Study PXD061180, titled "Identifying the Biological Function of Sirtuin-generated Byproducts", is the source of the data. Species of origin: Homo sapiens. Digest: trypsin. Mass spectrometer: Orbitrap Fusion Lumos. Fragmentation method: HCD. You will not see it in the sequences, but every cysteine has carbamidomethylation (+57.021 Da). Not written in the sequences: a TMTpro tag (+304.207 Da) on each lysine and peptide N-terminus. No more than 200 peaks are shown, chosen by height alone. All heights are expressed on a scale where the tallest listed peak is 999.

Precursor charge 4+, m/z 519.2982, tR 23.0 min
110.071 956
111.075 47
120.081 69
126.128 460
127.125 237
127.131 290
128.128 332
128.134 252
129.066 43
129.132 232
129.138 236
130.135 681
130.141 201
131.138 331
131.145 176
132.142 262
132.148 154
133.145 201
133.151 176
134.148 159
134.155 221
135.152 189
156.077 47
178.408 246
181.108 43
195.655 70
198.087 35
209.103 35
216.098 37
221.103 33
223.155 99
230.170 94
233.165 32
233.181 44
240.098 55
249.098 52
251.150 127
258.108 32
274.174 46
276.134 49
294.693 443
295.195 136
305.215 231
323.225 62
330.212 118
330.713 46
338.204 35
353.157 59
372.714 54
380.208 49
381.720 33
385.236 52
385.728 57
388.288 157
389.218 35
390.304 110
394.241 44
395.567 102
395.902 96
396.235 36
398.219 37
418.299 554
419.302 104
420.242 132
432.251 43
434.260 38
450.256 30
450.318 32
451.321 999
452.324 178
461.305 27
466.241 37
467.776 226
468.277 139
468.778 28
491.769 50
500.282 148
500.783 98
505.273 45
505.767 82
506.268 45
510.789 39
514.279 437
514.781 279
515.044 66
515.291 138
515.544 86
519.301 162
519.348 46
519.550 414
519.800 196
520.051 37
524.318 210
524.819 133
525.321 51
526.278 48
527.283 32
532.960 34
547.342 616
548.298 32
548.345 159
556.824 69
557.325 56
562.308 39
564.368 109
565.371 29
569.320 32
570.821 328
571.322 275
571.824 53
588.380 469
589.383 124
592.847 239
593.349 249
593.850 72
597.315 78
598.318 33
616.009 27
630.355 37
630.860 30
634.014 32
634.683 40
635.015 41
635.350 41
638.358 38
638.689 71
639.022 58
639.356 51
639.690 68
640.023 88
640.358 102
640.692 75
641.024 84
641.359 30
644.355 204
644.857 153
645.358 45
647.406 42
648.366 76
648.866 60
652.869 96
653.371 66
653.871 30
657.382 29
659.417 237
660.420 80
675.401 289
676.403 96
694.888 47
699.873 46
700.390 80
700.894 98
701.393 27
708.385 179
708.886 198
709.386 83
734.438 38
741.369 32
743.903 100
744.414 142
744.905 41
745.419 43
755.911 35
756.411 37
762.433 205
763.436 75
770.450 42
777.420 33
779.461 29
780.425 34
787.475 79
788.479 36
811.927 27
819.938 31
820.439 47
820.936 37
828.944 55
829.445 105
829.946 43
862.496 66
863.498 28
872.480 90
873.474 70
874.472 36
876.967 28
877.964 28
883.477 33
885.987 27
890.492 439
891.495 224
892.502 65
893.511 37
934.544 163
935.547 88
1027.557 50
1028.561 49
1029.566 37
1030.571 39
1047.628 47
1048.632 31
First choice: IEQSQHLFQAHK (prob. 99%)
Formula: C81[13C]14H150N22[15N]4O25
Precursor error: +1.0 ppm
Matched intensity: 80%
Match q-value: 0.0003
Protein: Arfaptin-1 (ARFIP1, P53367)
Residues: 290-301
Taxon: Homo sapiens
Measured neutral mass: 2073.164 Da
Labelled peaks:
- y1, 451.32
- y2, 588.38
- y2^2+, 294.69
- y3, 659.42
- y3^2+, 330.21
- y4, 787.48
- y4^2+, 394.24
- y5, 934.54
- y5^2+, 467.78
- y6, 1047.63
- y6^2+, 524.32
- y7^2+, 592.85
- y7^3+, 395.57
- y9^2+, 700.39
- y11^2+, 828.94
- b1, 418.30
- b2, 547.34
- b3, 675.40
- b4, 762.43
- b5, 890.49
- b6, 1027.56
- b6^2+, 514.28
- b7^2+, 570.82
- b8^2+, 644.36
- b9^2+, 708.39
- b10^2+, 743.90
- y4-17, 770.45
- y4-17^2+, 385.73
- y8-17^2+, 648.37
- y10-17^2+, 755.91
- y11-18^2+, 819.94
- b5-18, 872.48
- b6-18^2+, 505.27
- b6-17^2+, 505.77
- b7-17^2+, 562.31
- b9-17^2+, 699.87
- a1, 390.30
- a3, 647.41
- a4, 734.44
- a5, 862.50
- precursor-17^4+, 515.04
- precursor^4+, 519.30
- int AH-28, 181.11
- int QS-18, 198.09
- int AH, 209.10
- int QS, 216.10
- int HL-28, 223.16
- int EQ-18, 240.10
- int HL, 251.15
- int EQ, 258.11
- int FQ, 276.13
- int SQH, 353.16
- int LFQ, 389.22
- int HLF, 398.22
- int SQHL, 466.24
- int QHLF, 526.28
- imm H, 110.07
- imm F, 120.08
- cleaved tag, 305.22
- tag reporter, 126.13
- tag reporter, 127.13
- tag reporter, 127.13
- tag reporter, 128.13
- tag reporter, 128.13
- tag reporter, 129.13
- tag reporter, 129.14
- tag reporter, 130.14
- tag reporter, 130.14
- tag reporter, 131.14
- tag reporter, 131.15
- tag reporter, 132.14
- tag reporter, 132.15
- tag reporter, 133.15
- tag reporter, 133.15
- tag reporter, 134.15
- tag reporter, 134.16
- tag reporter, 135.15
- imm H M+1, 111.08
- y2^2+ M+1, 295.20
- y3^2+ M+1, 330.71
- y7^3+ M+1, 395.90
- y7^3+ M+2, 396.24
- b1 M+1, 419.30
- y1 M+1, 452.32
- y5^2+ M+1, 468.28
- y5^2+ M+2, 468.78
- b6-17^2+ M+1, 506.27
- b6^2+ M+1, 514.78
- precursor-17^4+ M+1, 515.29
- precursor-17^4+ M+2, 515.54
- y6^2+ M+1, 524.82
- y6^2+ M+2, 525.32
- int QHLF M+1, 527.28
- b2 M+1, 548.35
- b7^2+ M+1, 571.32
- b7^2+ M+2, 571.82
- y2 M+1, 589.38
- y7^2+ M+1, 593.35
- y7^2+ M+2, 593.85
- b8^2+ M+1, 644.86
- b8^2+ M+2, 645.36
- y8-17^2+ M+1, 648.87
- y3 M+1, 660.42
- b3 M+1, 676.40
- y9^2+ M+1, 700.89
- y9^2+ M+2, 701.39
- b9^2+ M+1, 708.89
- b9^2+ M+2, 709.39
- y10-17^2+ M+1, 756.41
- b4 M+1, 763.44
- y4 M+1, 788.48
- y11-18^2+ M+1, 820.44
- y11-18^2+ M+2, 820.94
- y11^2+ M+1, 829.45
- y11^2+ M+2, 829.95
- a5 M+1, 863.50
- b5 M+1, 891.50
- b5 M+2, 892.50
- b5 M+3, 893.51
- y5 M+1, 935.55
- b6 M+1, 1028.56
- b6 M+2, 1029.57
- b6 M+3, 1030.57
- y6 M+1, 1048.63